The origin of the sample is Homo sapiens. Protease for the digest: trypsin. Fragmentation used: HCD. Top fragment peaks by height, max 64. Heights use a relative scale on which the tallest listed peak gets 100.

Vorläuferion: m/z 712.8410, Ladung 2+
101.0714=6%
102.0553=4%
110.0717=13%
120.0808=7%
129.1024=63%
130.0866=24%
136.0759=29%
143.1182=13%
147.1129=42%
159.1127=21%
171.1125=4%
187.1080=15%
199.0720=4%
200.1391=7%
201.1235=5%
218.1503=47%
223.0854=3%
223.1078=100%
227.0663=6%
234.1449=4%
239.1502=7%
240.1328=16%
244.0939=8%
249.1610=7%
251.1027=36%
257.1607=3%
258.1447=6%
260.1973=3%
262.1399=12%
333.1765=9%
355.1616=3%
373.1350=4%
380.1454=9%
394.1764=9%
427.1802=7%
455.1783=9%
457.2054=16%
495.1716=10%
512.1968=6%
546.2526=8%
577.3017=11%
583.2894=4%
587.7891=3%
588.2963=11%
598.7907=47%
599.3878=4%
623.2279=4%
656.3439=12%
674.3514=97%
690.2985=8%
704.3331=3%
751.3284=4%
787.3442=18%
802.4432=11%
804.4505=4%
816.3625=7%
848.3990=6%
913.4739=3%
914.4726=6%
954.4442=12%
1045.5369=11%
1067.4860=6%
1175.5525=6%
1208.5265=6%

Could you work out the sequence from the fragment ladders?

Taking the precursor at m/z 712.8410 with its charge of 2+, we get a neutral mass of 1423.667 Da.

y series, C-terminal end first, starting from the mass of water plus a proton (19.018):
y1 147.1129: +128.0951 = K
y2 218.1503: +71.0374 = A
y3 333.1765: +115.0262 = D
y5 577.3017: +244.1252 = a mass that would fit F + P, or L/I + M
y6 674.3514: +97.0497 = P
y7 802.4432: +128.0918 = K
y9 1045.5369: +243.0937 = a mass that would fit D + Q, or E + N, or G + W
Taking the last y ion from MH+ leaves 379.14 = an unresolved gap

b ions, from the N-terminus, starting at a proton (1.007):
b2 251.1027: +250.0954 = a mass that would fit S + Y
b3 380.1454: +129.0427 = E
b4 495.1716: +115.0262 = a gap consistent with D
b5 623.2279: +128.0563 = Q
b6 751.3284: +128.1005 = K

Sequence with mass gaps: [250.0954]E[115.0262]QKP[244.1252]DAK.

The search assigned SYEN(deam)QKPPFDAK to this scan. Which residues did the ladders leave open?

- SY: calculated 250.095, observed 250.0954
- N(deam): calculated 115.027, observed 115.0262
- PF: calculated 244.121, observed 244.1252
The peptide's calculated mass is 1423.662 Da.

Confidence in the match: probable, 95%
Other contenders: SYENQ(deam)KPPFDAK (unlikely, 5%)
Peaks accounted for (best match):
- immonium Q, 101.0714
- immonium E, 102.0553
- immonium F, 120.0808
- y1-18, 129.1024
- y1-17, 130.0866
- immonium Y, 136.0759
- y1, 147.1129
- y2-18, 200.1391
- y2-17, 201.1235
- y2, 218.1503
- a2, 223.1078
- internal-N(deam)Q, 244.0939
- b2, 251.1027
- internal-QK, 257.1607
- y3, 333.1765
- internal-EN(deam)Q, 373.1350
- b3, 380.1454
- internal-PPFD, 457.2054
- b4, 495.1716
- y5, 577.3017
- y10(2+), 587.7891
- b5, 623.2279
- y6-18, 656.3439
- y6, 674.3514
- prec-17(2+), 704.3331
- b6, 751.3284
- y7, 802.4432
- y8-17, 913.4739
- y9, 1045.5369